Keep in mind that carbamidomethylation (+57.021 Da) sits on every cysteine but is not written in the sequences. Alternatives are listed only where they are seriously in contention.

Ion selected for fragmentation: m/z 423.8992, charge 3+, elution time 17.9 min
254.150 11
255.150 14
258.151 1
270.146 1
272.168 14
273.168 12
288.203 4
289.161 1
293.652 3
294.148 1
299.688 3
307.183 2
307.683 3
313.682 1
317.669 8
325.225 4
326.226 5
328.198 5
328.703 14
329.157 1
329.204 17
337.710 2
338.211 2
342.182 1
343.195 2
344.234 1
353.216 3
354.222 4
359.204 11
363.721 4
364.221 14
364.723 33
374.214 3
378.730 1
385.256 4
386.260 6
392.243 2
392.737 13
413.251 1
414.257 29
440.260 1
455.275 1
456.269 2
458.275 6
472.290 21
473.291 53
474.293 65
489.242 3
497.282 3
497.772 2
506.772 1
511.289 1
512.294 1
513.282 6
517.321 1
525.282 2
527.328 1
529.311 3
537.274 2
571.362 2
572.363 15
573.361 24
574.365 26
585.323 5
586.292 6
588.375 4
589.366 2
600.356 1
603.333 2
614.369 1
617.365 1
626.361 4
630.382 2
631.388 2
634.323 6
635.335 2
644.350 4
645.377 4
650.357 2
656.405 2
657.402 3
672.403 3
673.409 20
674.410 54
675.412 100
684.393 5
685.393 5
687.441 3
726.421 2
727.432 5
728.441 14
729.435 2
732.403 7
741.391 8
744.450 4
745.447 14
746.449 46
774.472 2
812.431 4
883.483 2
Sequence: ARLDGLDAVSPR
Reliability: 90%
Elemental formula: C53H92N18O18
Taxon: Myxococcus xanthus
Precursor neutral mass: 1268.676 Da
Explained peaks: 255.150 = y2-NH3; 272.168 = y2; 313.682 = b6²⁺; 342.182 = y3-NH3; 359.204 = y3; 440.260 = y4-H2O; 458.275 = y4; 511.289 = y5-H2O; 513.282 = b5; 529.311 = y5; 626.361 = b6; 741.391 = b7; 812.431 = b8

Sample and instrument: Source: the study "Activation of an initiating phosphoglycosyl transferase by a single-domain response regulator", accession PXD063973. The origin of the sample is Myxococcus xanthus DK 1622. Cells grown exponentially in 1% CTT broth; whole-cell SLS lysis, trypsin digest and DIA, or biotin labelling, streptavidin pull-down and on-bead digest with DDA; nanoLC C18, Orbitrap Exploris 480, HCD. Conditions of this sample: strain: DK1622 background; material: cells. Proteolytic enzyme: trypsin. Acquisition: HCD on Orbitrap Exploris 480.